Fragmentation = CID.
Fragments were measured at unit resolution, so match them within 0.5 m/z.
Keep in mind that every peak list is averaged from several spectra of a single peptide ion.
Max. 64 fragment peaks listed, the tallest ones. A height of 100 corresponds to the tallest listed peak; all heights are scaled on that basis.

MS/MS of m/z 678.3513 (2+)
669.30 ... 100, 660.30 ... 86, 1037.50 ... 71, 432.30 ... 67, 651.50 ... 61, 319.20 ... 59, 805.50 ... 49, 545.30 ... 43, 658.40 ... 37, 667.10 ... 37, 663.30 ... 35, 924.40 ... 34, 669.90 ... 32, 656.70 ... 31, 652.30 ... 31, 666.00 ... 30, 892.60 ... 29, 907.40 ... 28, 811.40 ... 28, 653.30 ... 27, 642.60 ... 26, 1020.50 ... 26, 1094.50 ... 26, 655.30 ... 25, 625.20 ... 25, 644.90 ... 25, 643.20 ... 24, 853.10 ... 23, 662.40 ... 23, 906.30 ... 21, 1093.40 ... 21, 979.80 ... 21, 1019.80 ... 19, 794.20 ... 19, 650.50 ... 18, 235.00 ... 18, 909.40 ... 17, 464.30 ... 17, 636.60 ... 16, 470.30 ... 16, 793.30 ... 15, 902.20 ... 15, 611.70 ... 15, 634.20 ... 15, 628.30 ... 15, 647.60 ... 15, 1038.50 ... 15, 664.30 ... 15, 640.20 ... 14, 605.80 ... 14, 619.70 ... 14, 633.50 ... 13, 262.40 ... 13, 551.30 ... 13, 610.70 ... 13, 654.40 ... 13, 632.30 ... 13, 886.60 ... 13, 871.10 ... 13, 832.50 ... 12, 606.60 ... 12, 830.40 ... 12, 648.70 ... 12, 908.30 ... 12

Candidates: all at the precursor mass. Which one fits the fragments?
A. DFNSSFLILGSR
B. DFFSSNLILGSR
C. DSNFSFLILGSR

Answer A: DFNSSFLILGSR.

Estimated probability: 99%
Peaks accounted for: {"y3 +GSR": 319.20, "y4 +L": 432.30, "y5 +I": 545.30, "y6 +L": 658.40, "y7 +F": 805.50, "y8 +S": 892.60, "b4": 464.30, "b5 +S": 551.30, "b7 +FL": 811.40, "b8 +I": 924.40, "b9 +L": 1037.50, "b10 +G": 1094.50, "b7-H2O": 793.30, "b8-NH3": 907.40, "b9-NH3": 1020.50, "a2": 235.00, "parent-H2O++": 669.30, "b8-NH3 13C": 908.30, "b9 13C": 1038.50}